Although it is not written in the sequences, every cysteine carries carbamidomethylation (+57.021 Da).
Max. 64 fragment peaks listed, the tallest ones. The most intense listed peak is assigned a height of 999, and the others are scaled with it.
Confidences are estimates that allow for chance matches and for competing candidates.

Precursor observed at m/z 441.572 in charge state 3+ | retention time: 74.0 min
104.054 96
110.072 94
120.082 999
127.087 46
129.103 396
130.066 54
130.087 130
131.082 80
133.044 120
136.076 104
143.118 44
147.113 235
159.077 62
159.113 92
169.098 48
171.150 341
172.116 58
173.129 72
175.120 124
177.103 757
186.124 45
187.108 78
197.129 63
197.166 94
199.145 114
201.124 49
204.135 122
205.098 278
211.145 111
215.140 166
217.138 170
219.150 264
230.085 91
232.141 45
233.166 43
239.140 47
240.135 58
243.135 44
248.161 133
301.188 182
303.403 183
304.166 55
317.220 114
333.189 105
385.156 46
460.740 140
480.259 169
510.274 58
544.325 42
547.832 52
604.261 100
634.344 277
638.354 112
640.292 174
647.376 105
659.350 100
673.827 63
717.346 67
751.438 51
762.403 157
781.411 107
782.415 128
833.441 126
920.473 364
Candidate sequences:
1) GFVVSADSKDIGK: 0.99
Mods: none
Elemental formula: C58H95N15O20
Theoretical neutral mass: 1321.6878 Da
Intensity explained: 54%
Cleavage: one end was not made by the enzyme
What each peak is:
104.054 96 ?
110.072 94 ?
120.082 999 imm. F
127.087 46 ?
129.103 396 y1-H2O
130.066 54 ?
130.087 130 y1-NH3
131.082 80 int(SA-CO)
133.044 120 ?
136.076 104 ?
143.118 44 ?
147.113 235 y1
159.077 62 int(SA)
159.113 92 y3++
169.098 48 ?
171.150 341 int(VV-CO)
172.116 58 ?
173.129 72 ?
175.120 124 ?
177.103 757 a2
186.124 45 y2-H2O
187.108 78 y2-NH3
197.129 63 ?
197.166 94 ?
199.145 114 int(VV)
201.124 49 ?
204.135 122 y2
205.098 278 b2
211.145 111 ?
215.140 166 ?
217.138 170 ?
219.150 264 ?
230.085 91 ?
232.141 45 ?
233.166 43 ?
239.140 47 ?
240.135 58 ?
243.135 44 ?
248.161 133 ?
301.188 182 ?
303.403 183 ?
304.166 55 b3
317.220 114 y3
333.189 105 ?
385.156 46 ?
460.740 140 y9++
480.259 169 ?
510.274 58 y10++
544.325 42 ?
547.832 52 ?
604.261 100 ?
634.344 277 ?
638.354 112 ?
640.292 174 ?
647.376 105 y6
659.350 100 ?
673.827 63 ?
717.346 67 ?
751.438 51 ?
762.403 157 y7
781.411 107 ?
782.415 128 ?
833.441 126 y8
920.473 364 y9

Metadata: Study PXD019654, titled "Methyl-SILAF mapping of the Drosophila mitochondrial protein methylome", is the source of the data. The sample derives from Drosophila melanogaster. Proteins were cut into peptides with trypsin. Frag. method: HCD.